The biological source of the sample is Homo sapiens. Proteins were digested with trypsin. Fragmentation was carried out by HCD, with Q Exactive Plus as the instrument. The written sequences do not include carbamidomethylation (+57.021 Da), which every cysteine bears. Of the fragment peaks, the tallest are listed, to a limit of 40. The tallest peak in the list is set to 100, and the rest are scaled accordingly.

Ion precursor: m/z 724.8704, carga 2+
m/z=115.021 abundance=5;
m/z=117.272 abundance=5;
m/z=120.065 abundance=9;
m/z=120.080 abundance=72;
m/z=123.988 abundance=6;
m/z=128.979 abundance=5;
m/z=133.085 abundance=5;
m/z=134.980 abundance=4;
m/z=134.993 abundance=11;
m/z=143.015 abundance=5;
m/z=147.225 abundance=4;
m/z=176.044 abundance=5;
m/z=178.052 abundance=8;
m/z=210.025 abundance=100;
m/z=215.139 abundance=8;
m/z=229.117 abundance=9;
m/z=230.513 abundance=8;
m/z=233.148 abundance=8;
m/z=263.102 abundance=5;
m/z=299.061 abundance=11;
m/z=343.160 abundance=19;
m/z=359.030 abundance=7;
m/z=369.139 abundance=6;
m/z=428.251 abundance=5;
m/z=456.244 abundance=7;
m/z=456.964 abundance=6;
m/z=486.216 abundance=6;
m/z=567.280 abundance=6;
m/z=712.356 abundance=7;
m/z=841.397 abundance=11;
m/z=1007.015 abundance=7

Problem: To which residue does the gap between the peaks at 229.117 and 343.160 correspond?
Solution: Peak-to-peak difference 114.043; matches asparagine (N), residue mass 114.043.

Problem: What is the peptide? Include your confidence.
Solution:
1) LDNLQQEIDFLT: almost certain

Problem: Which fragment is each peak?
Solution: imm. F 120.080; b3 343.160; b7 841.397; y1 120.065; b2 229.117; y2-18 215.139; y2 233.148; b6 712.356; b4 456.244; b5-17 567.280; internal QEID 486.216; a4 428.251; internal DF 263.102

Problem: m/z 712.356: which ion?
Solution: m/z 712.356 is b6: the first 6 residues (LDNLQQ), charge 1+.

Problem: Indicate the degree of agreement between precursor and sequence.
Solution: Calculated m/z 724.8670 implies an error of +4.7 ppm.